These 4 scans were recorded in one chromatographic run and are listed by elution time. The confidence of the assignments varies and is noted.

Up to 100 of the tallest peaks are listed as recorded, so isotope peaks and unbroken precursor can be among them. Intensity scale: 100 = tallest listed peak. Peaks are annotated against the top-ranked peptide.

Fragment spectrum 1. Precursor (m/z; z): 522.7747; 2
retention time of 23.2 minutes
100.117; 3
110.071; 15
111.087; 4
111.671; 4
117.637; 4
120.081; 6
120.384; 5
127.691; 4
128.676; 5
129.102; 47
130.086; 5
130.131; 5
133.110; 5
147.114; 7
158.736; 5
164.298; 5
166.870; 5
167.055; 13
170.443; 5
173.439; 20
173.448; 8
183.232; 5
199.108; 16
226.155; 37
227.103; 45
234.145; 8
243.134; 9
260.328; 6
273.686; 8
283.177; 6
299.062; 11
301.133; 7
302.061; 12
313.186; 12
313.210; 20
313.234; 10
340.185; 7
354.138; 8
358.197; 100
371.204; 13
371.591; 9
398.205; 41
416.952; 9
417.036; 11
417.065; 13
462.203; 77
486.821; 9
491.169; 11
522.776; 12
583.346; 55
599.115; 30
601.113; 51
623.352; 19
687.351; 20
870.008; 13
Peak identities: 243.134 y2-H2O; 283.177 b3-CH4SO; 340.185 y3-H2O; 358.197 y3; 398.205 b4-CH4SO; 462.203 b4; 522.776 p++; 583.346 y5; 623.352 b6-CH4SO; 687.351 b6
Rank 1: KAM(ox)DPKPEL
Match confidence: tentative, 60%

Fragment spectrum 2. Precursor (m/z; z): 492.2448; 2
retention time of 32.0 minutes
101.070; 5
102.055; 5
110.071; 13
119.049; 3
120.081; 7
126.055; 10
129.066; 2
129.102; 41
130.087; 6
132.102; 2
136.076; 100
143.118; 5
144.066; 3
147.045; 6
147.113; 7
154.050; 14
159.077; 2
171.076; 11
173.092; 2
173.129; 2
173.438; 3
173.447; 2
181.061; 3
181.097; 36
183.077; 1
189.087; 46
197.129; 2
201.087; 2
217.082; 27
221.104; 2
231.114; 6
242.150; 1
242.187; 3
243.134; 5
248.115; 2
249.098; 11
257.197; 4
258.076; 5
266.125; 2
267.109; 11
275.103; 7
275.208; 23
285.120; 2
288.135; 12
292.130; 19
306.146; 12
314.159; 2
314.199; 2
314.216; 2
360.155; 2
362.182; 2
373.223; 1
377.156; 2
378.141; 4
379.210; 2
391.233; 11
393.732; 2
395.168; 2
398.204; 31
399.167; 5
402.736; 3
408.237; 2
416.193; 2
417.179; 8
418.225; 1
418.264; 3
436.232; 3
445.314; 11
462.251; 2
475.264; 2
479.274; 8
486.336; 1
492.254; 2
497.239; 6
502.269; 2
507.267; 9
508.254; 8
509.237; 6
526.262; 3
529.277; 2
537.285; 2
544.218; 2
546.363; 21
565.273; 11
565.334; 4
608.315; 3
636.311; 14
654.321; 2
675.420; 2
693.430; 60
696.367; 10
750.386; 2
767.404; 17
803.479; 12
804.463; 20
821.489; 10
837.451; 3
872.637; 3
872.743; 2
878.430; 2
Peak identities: 101.070 imm Q; 102.055 imm E; 110.071 imm H; 132.102 y1; 189.087 a2; 217.082 b2; 242.150 internal AGL; 243.134 y2-H2O; 377.156 internal QHE-H2O; 379.210 internal LQH; 395.168 internal QHE; 398.204 y3; 436.232 internal GLQH; 508.254 y4-H2O; 509.237 y4-NH3; 526.262 y4; 696.367 y6; 750.386 y7-NH3; 767.404 y7; 878.430 y8-H2O
Rank 1: SEAGLQHEI
Match confidence: good, 90%
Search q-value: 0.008 | Protein: E3 ubiquitin-protein ligase LRSAM1 (LRSAM1, Q6UWE0)
Likely interfering peptide: YQFTGIKK, charge 2, m/z 492.78; its peaks: 147.113 y1; 275.208 y2; 292.130 b2; 445.314 y4; 546.363 y5; 693.430 y6; 821.489 y7

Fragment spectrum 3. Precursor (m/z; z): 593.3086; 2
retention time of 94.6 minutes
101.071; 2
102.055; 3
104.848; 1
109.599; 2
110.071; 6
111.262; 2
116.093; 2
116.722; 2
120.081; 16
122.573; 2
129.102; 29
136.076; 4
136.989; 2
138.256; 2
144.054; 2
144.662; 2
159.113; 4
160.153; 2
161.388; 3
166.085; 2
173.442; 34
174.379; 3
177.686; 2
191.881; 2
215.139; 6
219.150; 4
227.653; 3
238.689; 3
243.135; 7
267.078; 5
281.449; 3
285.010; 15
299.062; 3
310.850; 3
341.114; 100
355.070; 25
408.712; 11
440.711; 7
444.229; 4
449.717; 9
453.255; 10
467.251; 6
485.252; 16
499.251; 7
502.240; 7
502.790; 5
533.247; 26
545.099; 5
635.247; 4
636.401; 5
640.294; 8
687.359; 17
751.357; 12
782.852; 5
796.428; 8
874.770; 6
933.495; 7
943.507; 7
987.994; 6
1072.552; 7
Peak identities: -
Rank 1: not identified

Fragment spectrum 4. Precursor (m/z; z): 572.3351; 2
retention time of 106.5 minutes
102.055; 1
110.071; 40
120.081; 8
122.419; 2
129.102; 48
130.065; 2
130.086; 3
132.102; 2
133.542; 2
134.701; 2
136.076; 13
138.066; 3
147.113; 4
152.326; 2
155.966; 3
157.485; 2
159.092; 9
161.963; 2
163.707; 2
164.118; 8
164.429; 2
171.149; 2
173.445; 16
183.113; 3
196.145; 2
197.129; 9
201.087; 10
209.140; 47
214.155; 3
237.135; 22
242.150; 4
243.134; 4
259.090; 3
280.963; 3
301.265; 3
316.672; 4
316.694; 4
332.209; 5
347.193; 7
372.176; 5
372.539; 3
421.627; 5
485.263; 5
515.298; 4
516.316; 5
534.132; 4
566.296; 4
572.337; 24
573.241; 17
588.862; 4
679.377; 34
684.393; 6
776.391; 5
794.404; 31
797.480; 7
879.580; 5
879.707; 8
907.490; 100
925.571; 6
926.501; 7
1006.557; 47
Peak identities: -
Rank 1: none found

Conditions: The sample under study is from Homo sapiens. Prep note: protease digestion skipped. The measurements were made on Orbitrap Fusion.